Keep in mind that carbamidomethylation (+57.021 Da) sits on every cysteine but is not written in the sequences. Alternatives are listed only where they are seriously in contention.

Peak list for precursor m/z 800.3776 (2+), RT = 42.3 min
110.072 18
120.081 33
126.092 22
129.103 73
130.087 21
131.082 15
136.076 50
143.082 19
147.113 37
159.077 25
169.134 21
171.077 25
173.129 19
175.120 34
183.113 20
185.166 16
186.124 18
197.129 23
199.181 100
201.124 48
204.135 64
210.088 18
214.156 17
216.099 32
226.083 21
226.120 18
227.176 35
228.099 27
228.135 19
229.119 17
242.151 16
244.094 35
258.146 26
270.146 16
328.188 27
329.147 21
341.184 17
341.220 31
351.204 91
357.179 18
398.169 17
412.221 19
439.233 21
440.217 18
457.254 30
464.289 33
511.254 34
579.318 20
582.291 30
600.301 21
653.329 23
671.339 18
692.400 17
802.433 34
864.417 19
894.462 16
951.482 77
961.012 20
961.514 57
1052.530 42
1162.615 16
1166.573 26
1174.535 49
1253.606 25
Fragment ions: 147.113 y1, 204.135 y2, 351.204 y3, 464.289 y4, 579.318 y5, 692.400 y6, 894.462 y8, 951.482 y9, 1052.530 y10, 1166.573 y11, 1253.606 y12, 159.077 b2, 129.103 y1-H2O, 130.087 y1-NH3, 186.124 y2-H2O, 228.099 b3-H2O, 329.147 b4-H2O, 131.082 a2, 120.081 immonium F
Best match: GTSTSNTGSDLDIFGK (almost certain, 99%)
Mods: none
Chemical formula: C66H106N18O28
Share of listed intensity explained: 36%
Cleavages seen: 12 of 15
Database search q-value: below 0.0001
Observed mass: 1598.741 Da
Stretches of unproven order: G1-T2, S3-T4, S9-D10

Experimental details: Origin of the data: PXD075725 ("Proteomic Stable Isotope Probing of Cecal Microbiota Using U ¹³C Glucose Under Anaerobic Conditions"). Recorded for this sample: organism: mouse cecal microbiota; treatment: 100% U-13C glucose labelling; medium: deoxygenated M9 medium with 0.3 g/L sodium thioglycolate; setting: anaerobic incubation. Cleavage enzyme: trypsin. Recorded with HCD fragmentation (instrument: Orbitrap Fusion Lumos).